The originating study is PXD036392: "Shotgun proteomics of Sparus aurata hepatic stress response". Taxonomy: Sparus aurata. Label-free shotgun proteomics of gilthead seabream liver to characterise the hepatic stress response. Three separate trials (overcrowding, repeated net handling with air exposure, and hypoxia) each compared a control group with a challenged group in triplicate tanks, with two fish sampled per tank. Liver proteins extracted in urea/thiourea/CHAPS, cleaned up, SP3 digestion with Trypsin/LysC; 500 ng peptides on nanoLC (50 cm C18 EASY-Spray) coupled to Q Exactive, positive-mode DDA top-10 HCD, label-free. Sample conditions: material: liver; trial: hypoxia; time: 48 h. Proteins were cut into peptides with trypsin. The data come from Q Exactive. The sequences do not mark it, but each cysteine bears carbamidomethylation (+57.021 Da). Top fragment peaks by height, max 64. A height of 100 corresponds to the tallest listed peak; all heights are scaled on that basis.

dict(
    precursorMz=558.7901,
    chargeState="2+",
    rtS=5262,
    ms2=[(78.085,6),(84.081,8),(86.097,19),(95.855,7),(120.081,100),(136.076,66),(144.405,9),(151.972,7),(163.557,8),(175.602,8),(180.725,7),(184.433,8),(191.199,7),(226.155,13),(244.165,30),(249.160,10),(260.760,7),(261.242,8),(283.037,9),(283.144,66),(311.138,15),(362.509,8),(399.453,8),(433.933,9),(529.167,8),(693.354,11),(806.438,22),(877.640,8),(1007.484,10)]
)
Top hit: FYLSQFSPK (confidence 90%)
Mods: none | Chemical formula: C55H77N11O14 | Backbone bonds with an ion: 3 of 8 | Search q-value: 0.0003 | Organism: Sparus aurata | Neutral mass: 1115.566 Da | Stretches of unproven order: F1-Y2, S4-S7, P8-K9
Fragment assignments: imm. K-NH3 84.081, imm. L/I 86.097, imm. F 120.081, imm. Y 136.076, y2-H2O+ 226.155, y2+ 244.165, a2+ 283.144, b2+ 311.138, y6+ 693.354, y7+ 806.438